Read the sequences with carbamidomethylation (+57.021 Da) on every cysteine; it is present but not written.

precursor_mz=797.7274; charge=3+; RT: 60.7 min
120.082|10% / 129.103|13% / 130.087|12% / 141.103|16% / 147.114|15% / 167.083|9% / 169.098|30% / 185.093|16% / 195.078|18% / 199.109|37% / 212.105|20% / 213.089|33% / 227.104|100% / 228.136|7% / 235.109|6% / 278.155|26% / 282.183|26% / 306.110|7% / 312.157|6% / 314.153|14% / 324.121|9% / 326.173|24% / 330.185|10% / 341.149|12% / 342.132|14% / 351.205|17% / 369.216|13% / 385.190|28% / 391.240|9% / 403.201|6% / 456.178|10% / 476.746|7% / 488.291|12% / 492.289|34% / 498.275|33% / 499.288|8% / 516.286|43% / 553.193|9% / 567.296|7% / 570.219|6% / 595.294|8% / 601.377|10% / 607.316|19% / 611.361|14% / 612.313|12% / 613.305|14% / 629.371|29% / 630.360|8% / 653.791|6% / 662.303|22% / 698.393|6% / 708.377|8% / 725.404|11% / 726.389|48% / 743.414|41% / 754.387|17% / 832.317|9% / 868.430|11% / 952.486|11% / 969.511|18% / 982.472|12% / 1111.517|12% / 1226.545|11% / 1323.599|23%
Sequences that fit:
1. PALSFINPEVPDENNFDTLMK (confidence 99%)
Modified residues: none
Theoretical neutral mass: 2390.1464 Da
Bond coverage: 18 of 20
Source protein: Tectonic-1 (TCTN1, Q2MV58)
Location: 160-180
Order not shown by the fragments: P1-A2, P8-E9
Assignments:
120.082|10% immonium F / 129.103|13% y1-H2O / 130.087|12% y1-NH3 / 141.103|16% a2 / 147.114|15% y1 / 167.083|9% ? / 169.098|30% b2 / 185.093|16% PD-CO internal / 195.078|18% ? / 199.109|37% PE-CO internal / 212.105|20% NP internal / 213.089|33% PD internal / 227.104|100% PE internal / 228.136|7% IN internal / 235.109|6% SF internal / 278.155|26% y2 / 282.183|26% b3 / 306.110|7% ? / 312.157|6% VPD internal / 314.153|14% ? / 324.121|9% PDE-H2O internal / 326.173|24% PEV internal / 330.185|10% ? / 341.149|12% NPE internal / 342.132|14% PDE internal / 351.205|17% b4-H2O / 369.216|13% b4 / 385.190|28% ? / 391.240|9% y3 / 403.201|6% ? / 456.178|10% PDEN internal / 476.746|7% ? / 488.291|12% a5 / 492.289|34% y4 / 498.275|33% b5-H2O / 499.288|8% ? / 516.286|43% b5 / 553.193|9% ? / 567.296|7% ? / 570.219|6% PDENN internal / 595.294|8% ? / 601.377|10% a6 / 607.316|19% y5 / 611.361|14% b6-H2O / 612.313|12% ? / 613.305|14% ? / 629.371|29% b6 / 630.360|8% ? / 653.791|6% y11-NH3 2+ / 662.303|22% y11 2+ / 698.393|6% ? / 708.377|8% ? / 725.404|11% b7-H2O / 726.389|48% b7-NH3 / 743.414|41% b7 / 754.387|17% y6 / 832.317|9% ? / 868.430|11% y7 / 952.486|11% b9-NH3 / 969.511|18% b9 / 982.472|12% y8 / 1111.517|12% y9 / 1226.545|11% y10 / 1323.599|23% y11

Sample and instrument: Taxon: Homo sapiens. Digestion protease: trypsin. Acquired with HCD fragmentation.